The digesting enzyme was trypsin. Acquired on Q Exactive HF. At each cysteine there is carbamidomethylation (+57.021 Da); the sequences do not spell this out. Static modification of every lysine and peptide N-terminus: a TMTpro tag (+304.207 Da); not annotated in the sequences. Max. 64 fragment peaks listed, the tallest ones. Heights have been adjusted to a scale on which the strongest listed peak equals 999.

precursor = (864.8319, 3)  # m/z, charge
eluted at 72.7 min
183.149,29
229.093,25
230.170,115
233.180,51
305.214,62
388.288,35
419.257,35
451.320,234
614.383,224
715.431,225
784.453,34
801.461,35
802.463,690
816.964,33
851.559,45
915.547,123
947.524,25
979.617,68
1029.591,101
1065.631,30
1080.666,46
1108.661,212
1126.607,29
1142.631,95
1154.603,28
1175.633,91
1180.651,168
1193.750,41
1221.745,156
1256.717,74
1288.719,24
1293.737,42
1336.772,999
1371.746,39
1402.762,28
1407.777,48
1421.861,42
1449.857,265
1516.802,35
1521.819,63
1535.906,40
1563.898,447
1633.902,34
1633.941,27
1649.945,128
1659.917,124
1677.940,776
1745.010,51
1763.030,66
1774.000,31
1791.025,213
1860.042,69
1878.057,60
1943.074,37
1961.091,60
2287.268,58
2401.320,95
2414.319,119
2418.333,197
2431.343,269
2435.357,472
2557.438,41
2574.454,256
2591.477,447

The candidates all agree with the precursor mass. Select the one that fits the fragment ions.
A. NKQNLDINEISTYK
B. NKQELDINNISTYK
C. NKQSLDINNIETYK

Choice B (NKQELDINNISTYK). Ion types: b and y; matched: 11 for A, 19 for B and 7 for C.

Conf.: 99%
Labelled peaks: 1336.772 b6, 1677.940 b9, 802.463 y4, 1563.898 b8, 1449.857 b7, 451.320 y1, 715.431 y3, 614.383 y2, 1791.025 b10, 1108.661 b4, 1221.745 b5, 1649.945 a9, 1659.917 b9-H2O, 915.547 y5, 1029.591 y6, 1256.717 y8, 1860.042 b11-H2O, 979.617 b3, 1763.030 a10, 305.214 intact tag, 1878.057 b11, 1961.091 b12-H2O, 1080.666 a4, 851.559 b2, 1421.861 a7, 1193.750 a5, 1535.906 a8, 1371.746 y9, 419.257 b1, 784.453 y4-H2O, 1774.000 b10-NH3, 1126.607 y7-NH3, 229.093 int(NN)